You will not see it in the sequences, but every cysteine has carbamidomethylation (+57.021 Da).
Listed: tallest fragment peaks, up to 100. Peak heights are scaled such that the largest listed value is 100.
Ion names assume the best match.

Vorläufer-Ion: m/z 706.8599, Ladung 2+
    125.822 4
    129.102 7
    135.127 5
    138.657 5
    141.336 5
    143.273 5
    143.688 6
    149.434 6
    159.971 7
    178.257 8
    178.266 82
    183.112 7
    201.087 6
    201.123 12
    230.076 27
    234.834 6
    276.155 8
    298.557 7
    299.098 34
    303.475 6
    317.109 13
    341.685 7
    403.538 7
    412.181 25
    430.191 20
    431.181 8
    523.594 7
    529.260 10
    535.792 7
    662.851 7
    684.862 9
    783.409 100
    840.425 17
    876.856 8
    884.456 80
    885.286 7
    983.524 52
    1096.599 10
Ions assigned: 183.11 is internal SL-H2O, 201.12 is internal SL, 230.08 is b2, 299.10 is b3-H2O, 317.11 is b3, 412.18 is b4-H2O, 430.19 is b4, 529.26 is b5, 783.41 is y7, 884.46 is y8, 983.52 is y9, 1096.60 is y10
Suggested sequence: NDSLVTPSPQQAR
Est. probability: 90%
Runners-up: nothing close
Error: -0.2 ppm
Matched intensity: 60%
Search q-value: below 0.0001
From protein: Mitochondrial fission factor (MFF, A0A096NQ48)
Protein positions: 202-214
Neutral mass: 1411.705 Da
Order taken from the database: N1-D2, P7-R13

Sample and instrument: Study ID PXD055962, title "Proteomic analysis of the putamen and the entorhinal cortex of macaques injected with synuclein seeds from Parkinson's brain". Sample details: organism: Papio (baboon). The digest was prepared with trypsin. Spectra were acquired by HCD fragmentation; the instrument was Orbitrap Fusion Lumos.